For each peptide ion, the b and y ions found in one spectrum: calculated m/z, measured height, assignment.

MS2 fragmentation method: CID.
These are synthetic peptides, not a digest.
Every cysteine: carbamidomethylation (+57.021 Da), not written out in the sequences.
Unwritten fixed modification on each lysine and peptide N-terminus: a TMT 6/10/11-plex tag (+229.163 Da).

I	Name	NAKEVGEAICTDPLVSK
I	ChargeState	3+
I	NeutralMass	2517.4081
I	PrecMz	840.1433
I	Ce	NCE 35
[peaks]
376.276, 15% <y1>;
386.758, 4% <b3++>;
451.279, 3% <b4++>;
463.308, 19% <y2>;
500.813, 6% <b5++>;
529.324, 2% <b6++>;
562.376, 10% <y3>;
574.813, 3% <y8++>;
593.845, 18% <b7++>;
629.364, 35% <b8++>;
631.355, 2% <y9++>;
675.460, 6% <y4>;
685.906, 38% <b9++>;
731.395, 4% <y11++>;
759.905, 4% <y12++>;
765.921, 20% <b10++>;
772.508, 55% <b3>;
809.440, 16% <y13++>;
816.445, 15% <b11++>;
873.958, 100% <y14++>;
887.540, 13% <y6>;
901.551, 5% <b4>;
922.485, 5% <b13++>;
979.027, 6% <b14++>;
988.588, 11% <y7>;
1000.619, 6% <b5>;
1028.561, 12% <b15++>;
1052.590, 1% <y15++>;
1057.641, 3% <b6>;
1072.077, 6% <b16++>;
1088.108, 2% <y16++>;
1148.618, 14% <y8>;
1186.683, 3% <b7>;
1257.720, 3% <b8>;
1261.702, 3% <y9>;
1370.804, 4% <b9>;
1746.910, 1% <y14>

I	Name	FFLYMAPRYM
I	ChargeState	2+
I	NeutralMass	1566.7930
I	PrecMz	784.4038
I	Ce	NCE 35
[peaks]
313.122, 6% <y2>;
377.239, 31% <b1>;
469.223, 4% <y3>;
524.307, 46% <b2>;
566.276, 33% <y4>;
596.288, 6% <y9++>;
628.347, 37% <b8++>;
637.313, 74% <y5>;
709.878, 33% <b9++>;
768.353, 35% <y6>;
800.454, 38% <b4>;
931.495, 100% <b5>;
1002.532, 64% <b6>;
1044.500, 30% <y8>;
1099.585, 2% <b7>;
1191.569, 41% <y9>;
1255.686, 2% <b8>

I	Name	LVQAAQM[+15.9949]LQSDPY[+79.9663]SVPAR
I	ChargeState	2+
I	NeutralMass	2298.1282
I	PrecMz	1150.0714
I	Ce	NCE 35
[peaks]
343.254, 7% <b1>;
442.323, 4% <b2>;
529.309, 2% <y5>;
570.381, 5% <b3>;
641.418, 5% <b4>;
712.456, 6% <b5>;
772.339, 2% <y6>;
840.514, 7% <b6>;
869.392, 100% <y7>;
978.948, 1% <y17++>;
984.419, 4% <y8>;
987.549, 4% <b7>;
1071.451, 7% <y9>;
1100.634, 16% <b8>;
1228.692, 6% <b9>;
1312.593, 4% <y11>;
1315.724, 3% <b10>;
1430.751, 47% <b11>;
1459.629, 2% <y12>;
1658.724, 1% <y14>;
1729.761, 2% <y15>;
1956.934, 5% <b15>

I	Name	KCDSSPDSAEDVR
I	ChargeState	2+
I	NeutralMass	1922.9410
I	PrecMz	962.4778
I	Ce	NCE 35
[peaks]
274.187, 17% <y2>;
389.214, 5% <y3>;
587.428, 13% <b1>;
589.294, 2% <y5>;
624.818, 8% <b7++>;
668.334, 1% <b8++>;
676.326, 78% <y6>;
703.853, 3% <b9++>;
747.459, 3% <b2>;
768.374, 4% <b10++>;
791.353, 2% <y7>;
825.888, 21% <b11++>;
862.486, 100% <b3>;
875.422, 12% <b12++>;
888.406, 11% <y8>;
949.518, 3% <b4>;
975.438, 2% <y9>;
1036.550, 12% <b5>;
1062.470, 74% <y10>;
1177.497, 4% <y11>;
1248.630, 94% <b7>;
1335.661, 1% <b8>;
1337.527, 8% <y12>;
1406.699, 2% <b9>;
1535.741, 7% <b10>;
1650.768, 84% <b11>;
1749.837, 7% <b12>

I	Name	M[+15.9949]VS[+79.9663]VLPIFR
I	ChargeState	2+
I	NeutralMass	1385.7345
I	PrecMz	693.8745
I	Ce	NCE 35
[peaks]
532.324, 7% <y4>;
645.408, 100% <y5>;
744.477, 2% <y6>;
855.425, 4% <b5>

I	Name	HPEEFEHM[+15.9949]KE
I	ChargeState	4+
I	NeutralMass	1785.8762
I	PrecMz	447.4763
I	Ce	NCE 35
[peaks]
148.060, 1% <y1>;
184.118, 1% <b1++>;
297.166, 4% <b3++>;
326.681, 3% <y3++>;
355.846, 1% <y6+++>;
361.687, 3% <b4++>;
367.229, 43% <b1>;
379.184, 9% <b7+++>;
395.210, 5% <y4++>;
398.860, 3% <y7+++>;
428.196, 12% <b8+++>;
435.221, 4% <b5++>;
441.874, 2% <y8+++>;
459.731, 1% <y5++>;
474.225, 100% <y9+++>;
499.743, 3% <b6++>;
505.318, 9% <y2>;
533.265, 4% <y6++>;
547.282, 3% <b9+++>;
568.272, 6% <b7++>;
593.324, 2% <b3>;
597.787, 11% <y7++>;
652.354, 2% <y3>;
662.308, 5% <y8++>

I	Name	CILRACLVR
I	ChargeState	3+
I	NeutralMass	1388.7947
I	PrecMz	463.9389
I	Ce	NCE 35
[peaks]
175.119, 33% <y1>;
274.187, 10% <y2>;
309.673, 1% <y5++>;
386.739, 23% <b4++>;
387.271, 23% <y3>;
390.201, 17% <b1>;
422.257, 4% <b5++>;
444.266, 20% <y7++>;
500.808, 13% <y8++>;
502.273, 55% <b6++>;
503.285, 45% <b2>;
547.302, 22% <y4>;
558.815, 71% <b7++>;
608.349, 97% <b8++>;
616.369, 87% <b3>;
618.339, 100% <y5>;
1003.538, 1% <b6>;
1116.622, 3% <b7>

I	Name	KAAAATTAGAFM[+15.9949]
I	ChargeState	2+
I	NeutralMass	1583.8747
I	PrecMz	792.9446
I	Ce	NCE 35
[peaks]
313.122, 8% <y2>;
384.159, 1% <y3>;
441.180, 2% <y4>;
486.816, 4% <b6++>;
512.217, 2% <y5>;
537.340, 6% <b7++>;
572.858, 13% <b8++>;
587.428, 3% <b1>;
601.369, 44% <b9++>;
613.265, 2% <y6>;
636.887, 100% <b10++>;
658.465, 2% <b2>;
710.422, 59% <b11++>;
714.313, 2% <y7>;
729.502, 4% <b3>;
800.539, 3% <b4>;
871.577, 6% <b5>;
972.624, 7% <b6>;
1073.672, 7% <b7>;
1144.709, 9% <b8>;
1201.730, 5% <b9>;
1272.768, 13% <b10>;
1419.836, 2% <b11>

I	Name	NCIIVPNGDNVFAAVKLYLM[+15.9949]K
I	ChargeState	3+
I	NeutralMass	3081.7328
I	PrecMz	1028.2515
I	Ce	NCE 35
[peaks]
344.213, 4% <b1>;
376.276, 18% <y1>;
456.775, 4% <y5++>;
504.244, 12% <b2>;
523.311, 6% <y2>;
617.328, 24% <b3>;
635.404, 4% <y6++>;
636.395, 6% <y3>;
684.938, 4% <y7++>;
720.457, 6% <y8++>;
730.412, 55% <b4>;
755.975, 4% <y9++>;
799.459, 12% <y4>;
829.480, 100% <b5>;
912.543, 18% <y5>;
926.533, 22% <b6>;
936.065, 16% <y12++>;
993.579, 10% <y13++>;
1040.576, 4% <b7>;
1079.111, 4% <y15++>;
1086.106, 14% <b16++>;
1097.598, 2% <b8>;
1127.637, 94% <y16++>;
1142.648, 22% <b17++>;
1177.171, 22% <y17++>;
1212.624, 12% <b9>;
1224.180, 16% <b18++>;
1233.713, 24% <y18++>;
1269.801, 14% <y6>;
1280.722, 16% <b19++>;
1326.667, 6% <b10>;
1354.239, 18% <b20++>;
1368.869, 6% <y7>;
1370.271, 6% <y20++>;
1425.736, 4% <b11>;
1439.906, 8% <y8>;
1510.943, 4% <y9>;
1572.804, 4% <b12>;
1643.841, 4% <b13>;
1714.878, 2% <b14>;
1813.947, 4% <b15>

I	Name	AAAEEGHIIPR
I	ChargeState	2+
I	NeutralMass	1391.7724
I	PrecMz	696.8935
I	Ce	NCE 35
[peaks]
272.172, 25% <y2>;
301.207, 29% <b1>;
372.244, 29% <b2>;
385.256, 14% <y3>;
443.282, 26% <b3>;
448.227, 100% <b7++>;
498.340, 11% <y4>;
504.769, 54% <b8++>;
546.793, 2% <y10++>;
561.311, 25% <b9++>;
572.324, 69% <b4>;
609.838, 3% <b10++>;
635.399, 12% <y5>;
692.420, 33% <y6>;
701.367, 18% <b5>;
758.388, 27% <b6>;
821.463, 53% <y7>;
895.447, 36% <b7>;
950.505, 23% <y8>;
1008.531, 37% <b8>;
1021.543, 36% <y9>;
1092.580, 52% <y10>;
1121.615, 54% <b9>;
1218.668, 5% <b10>

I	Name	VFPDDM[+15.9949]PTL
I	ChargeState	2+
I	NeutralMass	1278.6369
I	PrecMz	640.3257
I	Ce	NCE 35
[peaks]
233.150, 2% <y2>;
329.239, 6% <b1>;
330.202, 46% <y3>;
476.307, 22% <b2>;
477.238, 8% <y4>;
573.360, 1% <b3>;
592.265, 4% <y5>;
688.387, 3% <b4>;
803.414, 6% <b5>;
804.344, 18% <y7>;
950.449, 100% <b6>;
951.413, 48% <y8>

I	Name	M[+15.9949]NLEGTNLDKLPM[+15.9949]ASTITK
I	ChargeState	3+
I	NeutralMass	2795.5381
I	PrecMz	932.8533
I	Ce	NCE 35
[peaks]
376.276, 10% <y1>;
477.323, 10% <y2>;
778.487, 10% <y5>;
782.481, 80% <y10++>;
795.932, 30% <b10++>;
852.474, 100% <b11++>;
896.536, 10% <y12++>;
901.000, 10% <b12++>;
1032.592, 10% <y15++>;
1093.612, 40% <y8>;
1210.677, 10% <y18++>;
1233.598, 30% <b9>